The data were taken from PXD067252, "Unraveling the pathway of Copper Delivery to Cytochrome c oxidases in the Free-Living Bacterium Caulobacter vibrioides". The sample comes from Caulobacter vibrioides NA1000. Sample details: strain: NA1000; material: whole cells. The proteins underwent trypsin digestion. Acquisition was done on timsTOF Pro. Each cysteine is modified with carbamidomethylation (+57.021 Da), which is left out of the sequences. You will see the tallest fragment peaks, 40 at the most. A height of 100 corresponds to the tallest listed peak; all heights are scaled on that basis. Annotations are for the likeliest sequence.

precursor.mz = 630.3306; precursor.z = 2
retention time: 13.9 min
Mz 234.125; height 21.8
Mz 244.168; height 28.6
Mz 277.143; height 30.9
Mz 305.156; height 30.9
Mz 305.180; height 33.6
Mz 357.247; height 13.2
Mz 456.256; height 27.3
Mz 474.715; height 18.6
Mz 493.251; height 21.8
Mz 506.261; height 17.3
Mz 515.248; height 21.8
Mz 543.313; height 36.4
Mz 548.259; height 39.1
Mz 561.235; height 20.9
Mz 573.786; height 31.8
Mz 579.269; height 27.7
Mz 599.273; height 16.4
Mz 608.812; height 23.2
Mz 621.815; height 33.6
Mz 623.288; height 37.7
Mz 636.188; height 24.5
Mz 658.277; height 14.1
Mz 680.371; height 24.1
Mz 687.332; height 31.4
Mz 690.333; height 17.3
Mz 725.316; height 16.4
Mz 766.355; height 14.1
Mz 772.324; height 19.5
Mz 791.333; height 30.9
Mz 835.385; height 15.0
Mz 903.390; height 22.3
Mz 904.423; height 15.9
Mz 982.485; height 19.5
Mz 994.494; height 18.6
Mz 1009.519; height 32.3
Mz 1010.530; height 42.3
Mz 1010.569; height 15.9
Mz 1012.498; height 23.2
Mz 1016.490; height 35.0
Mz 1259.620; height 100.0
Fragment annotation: y2 (244.168), y3 (357.247), y5 (543.313), y6 (680.371), y10++ (573.786), b4 (493.251), b9 (1016.490), p-NH3++ (621.815)
Suggested sequence: IHNQSHADIPK
Conf.: near certain, 99%
Alternatives: none found
Mods: none | Theoretical neutral mass: 1258.6418 Da | Backbone bonds with an ion: 6 of 10 | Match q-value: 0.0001 | Source protein: Alpha-glucosidase (CCNA_02368, A0A0H3CAH1)